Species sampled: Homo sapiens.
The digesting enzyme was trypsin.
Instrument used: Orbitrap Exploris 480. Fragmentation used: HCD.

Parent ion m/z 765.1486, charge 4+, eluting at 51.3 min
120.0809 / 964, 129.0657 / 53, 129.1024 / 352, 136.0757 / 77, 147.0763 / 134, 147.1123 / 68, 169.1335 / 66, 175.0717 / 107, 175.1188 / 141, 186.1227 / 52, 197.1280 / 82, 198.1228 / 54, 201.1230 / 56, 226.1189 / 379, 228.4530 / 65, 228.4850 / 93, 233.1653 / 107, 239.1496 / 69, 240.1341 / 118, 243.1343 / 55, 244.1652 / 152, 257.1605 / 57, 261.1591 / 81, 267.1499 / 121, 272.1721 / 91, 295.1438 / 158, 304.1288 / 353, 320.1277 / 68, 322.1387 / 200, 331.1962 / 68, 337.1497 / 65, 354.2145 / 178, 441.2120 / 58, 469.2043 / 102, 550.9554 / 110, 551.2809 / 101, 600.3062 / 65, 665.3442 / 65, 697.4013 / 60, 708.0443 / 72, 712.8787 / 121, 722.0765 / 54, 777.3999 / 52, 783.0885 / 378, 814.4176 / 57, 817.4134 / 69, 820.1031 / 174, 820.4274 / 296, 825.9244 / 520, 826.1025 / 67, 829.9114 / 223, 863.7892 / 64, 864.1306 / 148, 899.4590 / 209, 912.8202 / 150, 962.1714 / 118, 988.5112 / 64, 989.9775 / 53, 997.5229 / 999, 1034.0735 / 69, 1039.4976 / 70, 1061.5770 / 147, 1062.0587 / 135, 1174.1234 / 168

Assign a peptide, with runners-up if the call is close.
SSFFIEPQKPVFPETRKPGPSGPSESPK (0.99)

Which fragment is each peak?
* 120.0809 = imm(F)
* 129.1024 = y(1)-H2O
* 147.0763 = a(2)
* 147.1123 = y(1)
* 169.1335 = internal PV-CO
* 175.0717 = b(2)
* 197.1280 = internal PV
* 198.1228 = internal PQ-CO
* 226.1189 = internal PQ
* 233.1653 = internal FI-CO
* 243.1343 = internal IE
* 244.1652 = y(2)
* 257.1605 = internal QK
* 261.1591 = internal FI
* 267.1499 = internal FF-CO
* 295.1438 = internal FF
* 304.1288 = b(3)-H2O
* 322.1387 = b(3)
* 331.1962 = y(3)
* 354.2145 = internal PQK
* 441.2120 = a(4)
* 469.2043 = b(4)
* 550.9554 = y(16) 3+
* 665.3442 = y(19) 3+
* 697.4013 = internal PQKPVF
* 708.0443 = y(20) 3+
* 712.8787 = y(14) 2+
* 777.3999 = y(15) 2+
* 783.0885 = y(22) 3+
* 817.4134 = b(14) 2+
* 825.9244 = y(16) 2+
* 826.1025 = y(23) 3+
* 863.7892 = y(24) 3+
* 864.1306 = y(24) 3+ isotope
* 899.4590 = y(17) 2+
* 912.8202 = y(25) 3+
* 988.5112 = y(19)-H2O 2+
* 997.5229 = y(19) 2+
* 1039.4976 = y(11)
* 1061.5770 = y(20) 2+
* 1174.1234 = y(22) 2+

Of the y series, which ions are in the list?
y1, y2, y3, y11, y14, y15, y16, y17, y19, y20, y22, y23, y24 and y25.